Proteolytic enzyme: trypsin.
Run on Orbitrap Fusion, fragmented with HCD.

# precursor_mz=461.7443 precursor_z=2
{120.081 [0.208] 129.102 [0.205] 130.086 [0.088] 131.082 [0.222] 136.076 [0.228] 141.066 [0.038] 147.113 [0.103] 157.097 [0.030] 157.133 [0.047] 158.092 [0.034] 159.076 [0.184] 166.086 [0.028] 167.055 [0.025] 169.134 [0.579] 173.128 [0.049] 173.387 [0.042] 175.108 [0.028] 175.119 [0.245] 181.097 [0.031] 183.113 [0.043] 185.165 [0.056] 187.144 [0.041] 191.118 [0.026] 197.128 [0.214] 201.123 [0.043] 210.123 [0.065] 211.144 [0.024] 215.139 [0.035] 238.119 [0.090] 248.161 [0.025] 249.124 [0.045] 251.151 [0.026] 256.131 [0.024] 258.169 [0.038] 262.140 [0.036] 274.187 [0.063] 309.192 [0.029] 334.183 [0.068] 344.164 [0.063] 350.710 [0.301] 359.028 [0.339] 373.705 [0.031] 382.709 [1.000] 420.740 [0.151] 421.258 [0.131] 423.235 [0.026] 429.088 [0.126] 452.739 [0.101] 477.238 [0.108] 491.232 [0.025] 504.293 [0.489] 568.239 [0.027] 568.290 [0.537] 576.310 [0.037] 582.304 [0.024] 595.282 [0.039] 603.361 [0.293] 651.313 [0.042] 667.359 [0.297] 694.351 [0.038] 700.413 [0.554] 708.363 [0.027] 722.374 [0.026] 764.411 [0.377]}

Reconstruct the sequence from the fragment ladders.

The precursor's neutral mass is 921.474 Da, given m/z 461.7443 and charge 2+.

y series, C-terminal residue first, counted from water plus a proton (19.018):
y1 175.119: +156.101 = R
y2 274.187: +99.068 = V
y3 421.258: +147.071 = F
y4 568.290: +147.032 = M(+15.99)
y5 667.359: +99.069 = V
y6 764.411: +97.052 = P
The last y ion falls 158.07 short of MH+, which corresponds to a gap (could be A + S, or G + T, in either order)

b-ion series, N-terminus onward, starting at 1.007 (a proton):
b2 159.076: +158.069 = a gap (could be A + S, or G + T, in either order)
b3 256.131: +97.055 = P

Partial sequence: <158.069>PVM[Oxidation]FVR.

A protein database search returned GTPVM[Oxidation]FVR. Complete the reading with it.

158.069 Da is GT, whose residues add up to 158.069.
The peptide's calculated mass is 921.474 Da.

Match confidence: almost certain, 99%
Fragment annotation: 120.08 [immonium F], 131.08 [a2], 141.07 [b2-H2O], 158.09 [y1-NH3], 159.08 [b2], 169.13 [int. PV-CO], 175.12 [y1], 197.13 [int. PV], 238.12 [b3-H2O], 256.13 [b3], 274.19 [y2], 334.18 [y5++], 344.16 [int. PVM[Oxidation]], 350.71 [y6-CH4SO++], 382.71 [y6++], 421.26 [y3], 452.74 [precursor-H2O++], 491.23 [int. PVM[Oxidation]F], 504.29 [y4-CH4SO], 568.29 [y4], 603.36 [y5-CH4SO], 667.36 [y5], 700.41 [y6-CH4SO], 764.41 [y6]